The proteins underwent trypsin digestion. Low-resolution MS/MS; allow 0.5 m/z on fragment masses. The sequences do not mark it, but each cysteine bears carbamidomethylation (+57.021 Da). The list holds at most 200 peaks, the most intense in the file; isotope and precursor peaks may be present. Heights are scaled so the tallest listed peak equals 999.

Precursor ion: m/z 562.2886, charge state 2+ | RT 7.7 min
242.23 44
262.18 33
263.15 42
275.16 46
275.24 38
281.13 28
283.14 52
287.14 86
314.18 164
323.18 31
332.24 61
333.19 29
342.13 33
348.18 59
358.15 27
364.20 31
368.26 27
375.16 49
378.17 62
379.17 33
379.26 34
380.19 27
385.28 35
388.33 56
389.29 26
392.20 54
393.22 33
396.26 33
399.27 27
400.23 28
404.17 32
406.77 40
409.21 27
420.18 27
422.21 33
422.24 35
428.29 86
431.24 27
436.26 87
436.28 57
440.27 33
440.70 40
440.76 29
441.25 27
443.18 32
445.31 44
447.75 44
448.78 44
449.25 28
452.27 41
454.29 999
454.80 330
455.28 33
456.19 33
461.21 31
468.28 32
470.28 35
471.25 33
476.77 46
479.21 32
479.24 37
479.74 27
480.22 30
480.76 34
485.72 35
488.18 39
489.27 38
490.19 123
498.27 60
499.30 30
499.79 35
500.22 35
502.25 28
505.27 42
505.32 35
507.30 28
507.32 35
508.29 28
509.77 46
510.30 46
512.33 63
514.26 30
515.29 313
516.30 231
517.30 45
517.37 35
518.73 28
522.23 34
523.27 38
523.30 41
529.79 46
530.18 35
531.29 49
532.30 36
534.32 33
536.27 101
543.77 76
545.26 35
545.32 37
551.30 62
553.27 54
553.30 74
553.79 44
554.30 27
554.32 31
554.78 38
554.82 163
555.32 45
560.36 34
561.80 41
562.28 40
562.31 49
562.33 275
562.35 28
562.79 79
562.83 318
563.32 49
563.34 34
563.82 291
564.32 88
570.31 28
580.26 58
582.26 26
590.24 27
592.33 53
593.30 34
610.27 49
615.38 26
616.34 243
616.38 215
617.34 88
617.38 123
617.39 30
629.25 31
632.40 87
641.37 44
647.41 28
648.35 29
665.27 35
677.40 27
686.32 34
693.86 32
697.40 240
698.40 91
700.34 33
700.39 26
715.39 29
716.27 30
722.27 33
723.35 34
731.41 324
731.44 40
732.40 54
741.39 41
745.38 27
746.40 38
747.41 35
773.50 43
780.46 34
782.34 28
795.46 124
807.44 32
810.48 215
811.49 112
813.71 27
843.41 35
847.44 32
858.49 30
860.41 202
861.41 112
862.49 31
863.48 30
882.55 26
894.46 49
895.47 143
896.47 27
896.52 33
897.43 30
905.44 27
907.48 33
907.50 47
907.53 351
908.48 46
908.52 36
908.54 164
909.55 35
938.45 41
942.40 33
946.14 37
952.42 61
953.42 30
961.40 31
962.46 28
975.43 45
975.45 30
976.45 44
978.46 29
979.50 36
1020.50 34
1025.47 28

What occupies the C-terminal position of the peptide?
K, lysine.

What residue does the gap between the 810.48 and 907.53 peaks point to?
The residue matching the gap of 97.05 is proline (P), residue mass 97.05.

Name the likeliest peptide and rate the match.
SEPIGQHIDK
Match confidence: 95%

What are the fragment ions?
{"262.18": "y(2)", "314.18": "b(3)", "454.29": "y(8)^2", "512.33": "y(4)", "697.40": "y(6)", "698.40": "y(6)+i", "731.41": "b(7)-18", "810.48": "y(7)", "811.49": "y(7)+i", "907.53": "y(8)", "908.48": "y(8)+i"}